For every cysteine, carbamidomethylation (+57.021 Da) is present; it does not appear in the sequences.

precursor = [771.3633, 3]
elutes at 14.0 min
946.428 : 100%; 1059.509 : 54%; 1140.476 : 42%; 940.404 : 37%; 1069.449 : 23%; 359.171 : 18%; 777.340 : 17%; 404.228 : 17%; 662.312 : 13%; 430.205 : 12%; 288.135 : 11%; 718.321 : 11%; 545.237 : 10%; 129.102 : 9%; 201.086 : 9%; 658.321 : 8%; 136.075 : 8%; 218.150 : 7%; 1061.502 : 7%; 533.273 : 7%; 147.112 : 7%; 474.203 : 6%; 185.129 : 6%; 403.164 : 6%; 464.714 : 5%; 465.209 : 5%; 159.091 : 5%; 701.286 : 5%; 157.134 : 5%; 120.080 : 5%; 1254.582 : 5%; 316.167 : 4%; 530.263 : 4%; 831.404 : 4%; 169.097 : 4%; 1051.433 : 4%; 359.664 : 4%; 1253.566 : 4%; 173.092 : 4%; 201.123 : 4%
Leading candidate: KVCDNTLDIIAEYDEEWAK - very high
Calculated mass: 2311.0678 Da; Precursor error: +0.1 ppm; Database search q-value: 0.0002; Measured neutral mass: 2311.068 Da; Residues the ladder does not order: K1-T6
Fragment matches:
y1-18: 129.102
Imm-Y: 136.075
y1: 147.112
int(IA-28): 157.134
Imm-W: 159.091
int(AE-28): 173.092
int(IA): 185.129
int(AE): 201.086
y2-17: 201.123
y2: 218.150
b6(2+): 359.664
y3: 404.228
b8-18(2+): 464.714
b8-17(2+): 465.209
b9(2+): 530.263
y4: 533.273
y5: 662.312
b6-17: 701.286
b6: 718.321
y6: 777.340
b7: 831.404
y7: 940.404
b8: 946.428
y8-18: 1051.433
b9: 1059.509
y8: 1069.449
y9: 1140.476
y10: 1253.566

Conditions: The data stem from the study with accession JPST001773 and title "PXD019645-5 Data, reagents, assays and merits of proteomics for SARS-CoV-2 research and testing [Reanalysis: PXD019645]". Enzyme used for proteolysis: trypsin. The mass spectrometer was Orbitrap Fusion Lumos.